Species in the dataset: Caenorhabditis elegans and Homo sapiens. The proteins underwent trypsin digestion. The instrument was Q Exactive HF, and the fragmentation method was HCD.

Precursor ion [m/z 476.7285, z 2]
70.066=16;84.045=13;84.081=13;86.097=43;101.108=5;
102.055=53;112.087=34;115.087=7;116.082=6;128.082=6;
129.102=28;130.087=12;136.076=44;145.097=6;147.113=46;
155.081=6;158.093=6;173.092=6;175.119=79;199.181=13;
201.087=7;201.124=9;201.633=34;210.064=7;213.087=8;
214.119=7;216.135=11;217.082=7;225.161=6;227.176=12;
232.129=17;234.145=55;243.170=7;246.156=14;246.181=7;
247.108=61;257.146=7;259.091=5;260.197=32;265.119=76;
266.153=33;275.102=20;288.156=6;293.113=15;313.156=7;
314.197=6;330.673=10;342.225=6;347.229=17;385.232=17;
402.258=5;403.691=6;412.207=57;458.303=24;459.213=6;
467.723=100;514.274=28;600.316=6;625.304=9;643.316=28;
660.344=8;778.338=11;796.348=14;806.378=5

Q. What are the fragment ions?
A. 175.119 -> y1, 402.258 -> y3, 266.153 -> y4^2+, 660.344 -> y5, 330.673 -> y5^2+, 412.207 -> y6^2+, 293.113 -> b2, 778.338 -> b6, 158.093 -> y1-17, 314.197 -> y2-17, 385.232 -> y3-17, 514.274 -> y4-17, 257.146 -> y4-18^2+, 643.316 -> y5-17, 806.378 -> y6-17, 403.691 -> y6-17^2+, 275.102 -> b2-18, 102.055 -> a1, 265.119 -> a2, 467.723 -> parent-18^2+, 173.092 -> internal EA-28, 201.087 -> internal EA, 259.091 -> internal EE, 84.045 -> immonium E-18, 112.087 -> immonium R-17, 136.076 -> immonium Y

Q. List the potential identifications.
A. EYEEARR, probability 99%

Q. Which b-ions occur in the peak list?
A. b2 and b6.

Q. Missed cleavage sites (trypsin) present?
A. Yes: after R6 (1 in all).

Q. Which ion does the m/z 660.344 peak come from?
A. The signal at m/z 660.344 corresponds to y5, namely the last 5 residues (EEARR), charge 1+.